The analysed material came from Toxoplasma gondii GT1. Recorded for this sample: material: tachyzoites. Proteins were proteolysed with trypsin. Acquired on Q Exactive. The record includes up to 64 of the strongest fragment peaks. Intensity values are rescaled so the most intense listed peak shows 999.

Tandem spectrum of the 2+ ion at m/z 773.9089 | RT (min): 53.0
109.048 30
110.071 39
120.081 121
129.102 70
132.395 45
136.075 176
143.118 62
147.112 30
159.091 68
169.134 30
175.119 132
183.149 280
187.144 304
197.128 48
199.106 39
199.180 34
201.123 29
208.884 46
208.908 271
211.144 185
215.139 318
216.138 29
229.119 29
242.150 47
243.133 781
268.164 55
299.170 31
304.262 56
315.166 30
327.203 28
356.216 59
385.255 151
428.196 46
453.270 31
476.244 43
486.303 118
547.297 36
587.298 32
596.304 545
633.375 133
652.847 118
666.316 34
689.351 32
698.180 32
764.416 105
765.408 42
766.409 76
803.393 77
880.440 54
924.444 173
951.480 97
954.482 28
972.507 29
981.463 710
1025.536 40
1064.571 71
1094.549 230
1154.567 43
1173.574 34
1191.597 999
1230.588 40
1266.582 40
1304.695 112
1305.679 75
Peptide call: IELPLGC[+57.0215]MFTPLR
Match confidence: very strong
Other possibilities: nothing close
Elemental formula: C70H115N17O18S2 | Intensity explained: 69% | Source protein: Protein transport protein SEC23 (TGGT1_291680, S7VXH0) | Precursor neutral mass: 1545.803 Da | Residues the ladder does not order: I1-E2, P11-L12
Annotated peaks: [(120.081, "imm F"), (175.119, "y1"), (183.149, "int LP-CO"), (199.106, "int TP"), (211.144, "int LP"), (215.139, "a2"), (243.133, "b2"), (268.164, "int PLG"), (356.216, "b3"), (385.255, "y3"), (428.196, "int PLGC[+57.0215]"), (453.270, "b4"), (486.303, "y4"), (587.298, "y10-H2O 2+"), (596.304, "y10 2+"), (633.375, "y5"), (652.847, "y11 2+"), (764.416, "y6"), (924.444, "y7"), (981.463, "y8"), (1094.549, "y9"), (1191.597, "y10"), (1304.695, "y11")]